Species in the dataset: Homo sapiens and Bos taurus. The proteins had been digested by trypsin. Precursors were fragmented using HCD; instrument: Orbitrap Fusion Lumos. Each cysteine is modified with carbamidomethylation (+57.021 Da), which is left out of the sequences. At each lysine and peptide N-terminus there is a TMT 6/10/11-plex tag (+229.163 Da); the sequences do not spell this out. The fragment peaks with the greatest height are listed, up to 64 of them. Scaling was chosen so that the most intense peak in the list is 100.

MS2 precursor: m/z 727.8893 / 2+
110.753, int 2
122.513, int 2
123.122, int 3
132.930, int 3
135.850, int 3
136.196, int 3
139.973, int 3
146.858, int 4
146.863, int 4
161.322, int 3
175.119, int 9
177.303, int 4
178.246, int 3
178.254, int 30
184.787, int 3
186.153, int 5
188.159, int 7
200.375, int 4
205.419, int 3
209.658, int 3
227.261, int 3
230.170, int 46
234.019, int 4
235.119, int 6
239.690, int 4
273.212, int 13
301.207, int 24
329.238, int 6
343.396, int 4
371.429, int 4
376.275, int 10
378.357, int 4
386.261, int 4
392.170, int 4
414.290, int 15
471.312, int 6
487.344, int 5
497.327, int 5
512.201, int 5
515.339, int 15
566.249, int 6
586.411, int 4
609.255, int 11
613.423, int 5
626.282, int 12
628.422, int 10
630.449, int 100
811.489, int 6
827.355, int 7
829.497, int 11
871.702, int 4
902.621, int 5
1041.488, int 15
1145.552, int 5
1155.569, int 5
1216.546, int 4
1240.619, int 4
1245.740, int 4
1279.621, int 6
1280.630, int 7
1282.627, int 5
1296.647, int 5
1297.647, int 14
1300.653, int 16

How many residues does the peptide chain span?
Residues: 11.

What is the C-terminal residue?
R, arginine.

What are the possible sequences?
ALTISNPHGCR
Reliability: 0.99

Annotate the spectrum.
230.170 intact tag; 301.207 b1; 515.339 b3; 414.290 b2; 1041.488 y9; 273.212 a1; 626.282 y5; 829.497 b6; 609.255 y5-NH3; 628.422 b4; 175.119 y1; 827.355 y7; 811.489 b6-H2O; 497.327 b3-H2O; 487.344 a3; 512.201 y4-NH3; 392.170 y3